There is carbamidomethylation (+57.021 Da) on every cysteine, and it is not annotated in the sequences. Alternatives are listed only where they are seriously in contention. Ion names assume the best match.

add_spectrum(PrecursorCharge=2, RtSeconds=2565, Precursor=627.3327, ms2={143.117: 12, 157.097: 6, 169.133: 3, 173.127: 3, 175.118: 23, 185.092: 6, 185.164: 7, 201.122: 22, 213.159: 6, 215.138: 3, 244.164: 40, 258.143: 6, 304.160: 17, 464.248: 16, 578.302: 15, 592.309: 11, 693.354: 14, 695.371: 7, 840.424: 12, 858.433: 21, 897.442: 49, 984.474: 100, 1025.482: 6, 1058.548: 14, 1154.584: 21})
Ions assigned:
ion	m/z
y2+ +PK	244.164
y4+ +GY	464.248
y6+ +GA	592.309
y7+ +T	693.354
y8+ +F	840.424
y9+ +G	897.442
y10+ +S	984.474
y12+ +GI	1154.584
b2+ +VG	157.097
internal-IS-CO	173.127
internal-IS	201.122
internal-GIS	258.143
Candidate: VGISGFTGAGYPK
Assignment confidence: 99%
Mods: none; Formula: C58H88N14O17; Precursor error: +4.5 ppm; Intensity explained: 68%; Bonds covered: 9 of 12; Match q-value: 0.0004; Precursor neutral mass: 1252.651 Da

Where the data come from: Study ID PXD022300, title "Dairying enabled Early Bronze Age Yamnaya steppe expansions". The digesting enzyme was trypsin. Instrument = Q Exactive HF.